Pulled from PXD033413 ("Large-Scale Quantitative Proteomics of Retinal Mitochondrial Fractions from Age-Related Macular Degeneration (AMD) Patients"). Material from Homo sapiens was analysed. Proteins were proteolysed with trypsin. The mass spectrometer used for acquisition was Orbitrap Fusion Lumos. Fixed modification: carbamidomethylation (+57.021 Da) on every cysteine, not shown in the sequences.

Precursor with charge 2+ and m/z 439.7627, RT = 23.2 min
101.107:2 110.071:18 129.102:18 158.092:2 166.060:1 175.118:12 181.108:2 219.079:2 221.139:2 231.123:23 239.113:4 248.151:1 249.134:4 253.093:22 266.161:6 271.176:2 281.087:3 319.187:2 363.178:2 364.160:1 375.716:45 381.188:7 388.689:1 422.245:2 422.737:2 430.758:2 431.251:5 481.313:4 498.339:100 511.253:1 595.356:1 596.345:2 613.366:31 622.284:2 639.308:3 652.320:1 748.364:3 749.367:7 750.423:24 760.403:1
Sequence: KHDPLLR
ID confidence: 99%
Other possibilities: none
Mods: none | Precursor error: -2.9 ppm | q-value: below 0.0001 | Taxon: Homo sapiens | Neutral mass: 877.511 Da | Order not shown by the fragments: P4-L6
Fragment matches:
a1+	101.11
immonium H	110.07
y1-NH3+	158.09
y1+	175.12
b2-H2O+	248.15
b2-NH3+	249.13
internal HD	253.09
b2+	266.16
y2-NH3+	271.18
b3-H2O+	363.18
b3-NH3+	364.16
y6++	375.72
b3+	381.19
precursor-H2O++	430.76
precursor-NH3++	431.25
y4-NH3+	481.31
y4+	498.34
y5-H2O+	595.36
y5-NH3+	596.35
y5+	613.37
y6+	750.42